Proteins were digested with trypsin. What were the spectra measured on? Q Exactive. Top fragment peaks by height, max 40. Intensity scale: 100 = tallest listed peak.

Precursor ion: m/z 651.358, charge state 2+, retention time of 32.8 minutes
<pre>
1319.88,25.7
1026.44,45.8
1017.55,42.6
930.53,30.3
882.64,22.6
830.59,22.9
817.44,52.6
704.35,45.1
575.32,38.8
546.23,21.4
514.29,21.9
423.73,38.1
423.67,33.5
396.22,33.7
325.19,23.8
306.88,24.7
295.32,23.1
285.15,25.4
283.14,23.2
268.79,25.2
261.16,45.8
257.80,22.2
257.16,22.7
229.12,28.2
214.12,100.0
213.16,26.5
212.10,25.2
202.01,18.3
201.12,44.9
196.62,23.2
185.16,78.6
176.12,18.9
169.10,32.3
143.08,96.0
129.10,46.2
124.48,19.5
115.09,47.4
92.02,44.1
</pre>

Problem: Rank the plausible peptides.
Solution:
1. AAAASLIESQVNK | 99%

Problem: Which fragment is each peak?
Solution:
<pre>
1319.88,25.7 none
1026.44,45.8 none
1017.55,42.6 y9
930.53,30.3 y8
882.64,22.6 none
830.59,22.9 none
817.44,52.6 y7
704.35,45.1 y6
575.32,38.8 y5
546.23,21.4 none
514.29,21.9 none
423.73,38.1 none
423.67,33.5 none
396.22,33.7 none
325.19,23.8 none
306.88,24.7 none
295.32,23.1 none
285.15,25.4 b4
283.14,23.2 none
268.79,25.2 none
261.16,45.8 y2
257.80,22.2 none
257.16,22.7 a4
229.12,28.2 none
214.12,100.0 b3
213.16,26.5 none
212.10,25.2 none
202.01,18.3 none
201.12,44.9 none
196.62,23.2 none
185.16,78.6 none
176.12,18.9 none
169.10,32.3 none
143.08,96.0 b2
129.10,46.2 y1-18
124.48,19.5 none
115.09,47.4 a2
92.02,44.1 none
</pre>

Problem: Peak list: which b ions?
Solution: b2, b3 and b4.

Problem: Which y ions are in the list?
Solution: y2, y5, y6, y7, y8 and y9.

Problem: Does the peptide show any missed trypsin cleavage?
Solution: Missed sites: 0.

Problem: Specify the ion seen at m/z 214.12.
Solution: For m/z 214.12, the assignment is b3: the first 3 residues (AAA), charge 1+.